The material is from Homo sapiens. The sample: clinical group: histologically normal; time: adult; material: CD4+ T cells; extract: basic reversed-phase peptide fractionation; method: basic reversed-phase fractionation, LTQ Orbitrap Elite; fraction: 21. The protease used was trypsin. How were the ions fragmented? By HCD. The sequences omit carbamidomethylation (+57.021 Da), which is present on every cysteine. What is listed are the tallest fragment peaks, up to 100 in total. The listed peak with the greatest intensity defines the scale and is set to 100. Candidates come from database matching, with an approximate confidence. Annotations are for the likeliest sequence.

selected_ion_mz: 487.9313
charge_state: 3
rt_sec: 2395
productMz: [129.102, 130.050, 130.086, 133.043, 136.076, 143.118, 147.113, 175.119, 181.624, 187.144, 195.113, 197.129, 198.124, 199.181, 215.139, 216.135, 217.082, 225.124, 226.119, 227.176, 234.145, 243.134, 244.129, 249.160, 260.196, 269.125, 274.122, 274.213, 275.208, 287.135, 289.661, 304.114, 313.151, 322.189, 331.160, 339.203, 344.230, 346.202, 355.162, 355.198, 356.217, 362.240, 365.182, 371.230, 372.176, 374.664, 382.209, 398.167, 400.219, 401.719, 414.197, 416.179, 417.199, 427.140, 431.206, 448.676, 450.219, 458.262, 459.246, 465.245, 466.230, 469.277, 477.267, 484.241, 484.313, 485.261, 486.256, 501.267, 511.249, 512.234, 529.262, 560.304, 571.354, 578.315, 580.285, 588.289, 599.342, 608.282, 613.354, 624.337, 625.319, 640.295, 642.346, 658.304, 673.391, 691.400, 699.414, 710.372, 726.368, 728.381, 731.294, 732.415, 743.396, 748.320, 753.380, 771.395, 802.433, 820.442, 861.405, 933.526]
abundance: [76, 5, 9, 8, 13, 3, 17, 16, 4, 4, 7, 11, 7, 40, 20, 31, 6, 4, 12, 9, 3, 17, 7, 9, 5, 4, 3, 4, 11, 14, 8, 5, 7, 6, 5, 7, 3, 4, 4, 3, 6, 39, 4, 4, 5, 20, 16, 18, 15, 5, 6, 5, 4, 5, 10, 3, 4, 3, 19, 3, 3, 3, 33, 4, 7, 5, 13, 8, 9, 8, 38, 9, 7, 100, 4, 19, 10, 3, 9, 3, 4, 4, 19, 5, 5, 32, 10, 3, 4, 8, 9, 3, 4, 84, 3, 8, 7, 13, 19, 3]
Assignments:
| m/z | ion |
|---|---|
| 578.315 | y5 |
| 129.102 | y1-H2O |
| 362.240 | y3 |
| 529.262 | b4 |
| 477.267 | y4 |
| 691.400 | y6 |
| 642.346 | b5 |
| 147.113 | y1 |
| 382.209 | b3-H2O |
| 400.219 | b3 |
| 287.135 | b2 |
| 820.442 | y7 |
| 275.208 | y2 |
| 511.249 | b4-H2O |
| 130.086 | y1-NH3 |
| 560.304 | y5-H2O |
| 771.395 | b6 |
| 289.661 | y5^2+ |
| 501.267 | a4 |
| 512.234 | b4-NH3 |
| 802.433 | y7-H2O |
| 313.151 | internal-DSK-H2O |
| 484.313 | internal-KLEL |
| 356.217 | internal-LEL |
| 401.719 | y7-H2O^2+ |
| 485.261 | internal-LELE |
| 673.391 | y6-H2O |
| 372.176 | internal-ELE |
| 331.160 | internal-DSK |
| 304.114 | internal-TDS |
| 625.319 | b5-NH3 |
| 371.230 | internal-KLE |
| 743.396 | a6 |
| 181.624 | y3^2+ |
| 417.199 | internal-ITDS |
| 269.125 | b2-H2O |
| 346.202 | y6^2+ |
| 458.262 | y8-H2O^2+ |
| 624.337 | b5-H2O |
| 344.230 | y3-H2O |
| 753.380 | b6-H2O |
| 933.526 | y8 |
ID: (carb)-DKLELEITDSKK
Assignment confidence: confident, 99%
Calculated mass: 1460.7722 Da
Mass error: -0.1 ppm
Intensity explained: 50%
Cleavages seen: 10 of 11
Source protein: General vesicular transport factor p115 (USO1, O60763)
Position in protein: 893-904
Organism: Homo sapiens
Observed mass: 1460.772 Da
Order not shown by the fragments: D1-K2